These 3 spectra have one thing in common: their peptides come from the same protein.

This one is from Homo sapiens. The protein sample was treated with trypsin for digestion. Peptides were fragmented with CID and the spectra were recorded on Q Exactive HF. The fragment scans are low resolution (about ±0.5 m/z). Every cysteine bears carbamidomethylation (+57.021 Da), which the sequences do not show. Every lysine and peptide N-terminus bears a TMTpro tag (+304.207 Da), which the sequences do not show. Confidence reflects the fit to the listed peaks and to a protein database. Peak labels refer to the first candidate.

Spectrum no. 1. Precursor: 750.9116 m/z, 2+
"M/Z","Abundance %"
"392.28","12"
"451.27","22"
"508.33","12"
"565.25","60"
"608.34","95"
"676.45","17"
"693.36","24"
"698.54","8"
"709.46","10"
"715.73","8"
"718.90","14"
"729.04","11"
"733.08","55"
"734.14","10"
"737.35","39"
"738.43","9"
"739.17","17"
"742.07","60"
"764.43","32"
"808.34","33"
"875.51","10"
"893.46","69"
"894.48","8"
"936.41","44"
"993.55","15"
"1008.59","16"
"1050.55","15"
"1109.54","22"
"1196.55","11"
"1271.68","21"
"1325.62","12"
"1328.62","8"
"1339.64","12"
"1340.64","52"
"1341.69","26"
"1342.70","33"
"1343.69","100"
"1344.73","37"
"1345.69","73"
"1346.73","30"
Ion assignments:
m/z 451.27: y1 +K
m/z 508.33: y2 +G
m/z 565.25: y3 +G
m/z 693.36: y4 +Q
m/z 764.43: y5 +A
m/z 893.46: y6 +E
m/z 1008.59: y7 +D
m/z 1109.54: y8 +T
m/z 392.28: b1 +S
m/z 608.34: b3 +TD
m/z 737.35: b4 +E
m/z 808.34: b5 +A
m/z 936.41: b6 +Q
m/z 993.55: b7 +G
m/z 1050.55: b8 +G
m/z 676.45: y4-NH3
m/z 875.51: y6-H2O
m/z 742.07: precursor-H2O 2+
m/z 738.43: b4 M+1
m/z 894.48: y6 M+1
Best candidate: STDEAQGGK 0.99

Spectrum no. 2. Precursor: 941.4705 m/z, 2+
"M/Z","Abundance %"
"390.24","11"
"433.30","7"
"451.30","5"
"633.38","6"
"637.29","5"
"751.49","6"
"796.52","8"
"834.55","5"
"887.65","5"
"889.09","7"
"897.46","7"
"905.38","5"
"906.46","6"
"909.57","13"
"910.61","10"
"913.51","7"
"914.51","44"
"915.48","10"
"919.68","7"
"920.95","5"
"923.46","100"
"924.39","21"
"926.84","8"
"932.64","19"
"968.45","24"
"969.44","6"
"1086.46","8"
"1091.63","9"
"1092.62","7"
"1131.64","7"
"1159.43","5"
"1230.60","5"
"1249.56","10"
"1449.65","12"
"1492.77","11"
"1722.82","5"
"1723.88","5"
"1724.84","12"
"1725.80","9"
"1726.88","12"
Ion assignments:
m/z 390.24: y3 +TNR
m/z 751.49: y6 +VFD
m/z 914.51: y7 +Y
m/z 1086.46: y9 +GD
m/z 1249.56: y10 +Y
m/z 1449.65: y12 +SL
m/z 433.30: b1 +Q
m/z 633.38: b3 +SL
m/z 796.52: b4 +Y
m/z 968.45: b6 +GD
m/z 1131.64: b7 +Y
m/z 1230.60: b8 +V
m/z 1492.77: b10 +FD
m/z 897.46: y7-NH3
m/z 932.64: precursor-H2O 2+
m/z 915.48: y7 M+1
m/z 969.44: b6 M+1
Best candidate: QSLYGDYVFDTNR 0.99

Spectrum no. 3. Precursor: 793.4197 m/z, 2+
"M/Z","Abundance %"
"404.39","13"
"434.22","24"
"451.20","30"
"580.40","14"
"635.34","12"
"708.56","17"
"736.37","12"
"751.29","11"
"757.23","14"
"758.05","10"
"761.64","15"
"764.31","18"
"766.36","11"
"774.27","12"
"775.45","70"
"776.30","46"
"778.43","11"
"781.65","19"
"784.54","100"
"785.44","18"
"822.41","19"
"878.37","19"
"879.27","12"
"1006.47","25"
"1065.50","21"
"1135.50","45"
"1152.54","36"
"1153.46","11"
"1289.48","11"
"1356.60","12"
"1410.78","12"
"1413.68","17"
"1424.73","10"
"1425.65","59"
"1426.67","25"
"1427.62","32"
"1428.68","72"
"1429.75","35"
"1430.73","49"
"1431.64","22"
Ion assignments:
m/z 451.20: y1 +K
m/z 580.40: y2 +E
m/z 708.56: y3 +Q
m/z 822.41: y4 +N
m/z 1065.50: y6 +NE
m/z 1152.54: y7 +S
m/z 434.22: b1 +E
m/z 635.34: b3 +SN
m/z 764.31: b4 +E
m/z 878.37: b5 +N
m/z 1006.47: b6 +Q
m/z 1135.50: b7 +E
m/z 736.37: a4
m/z 784.54: precursor-H2O 2+
m/z 879.27: b5 M+1
m/z 1153.46: y7 M+1
Best candidate: ESNENQEK 0.99

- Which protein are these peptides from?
  Adenomatous polyposis coli protein (APC, P25054).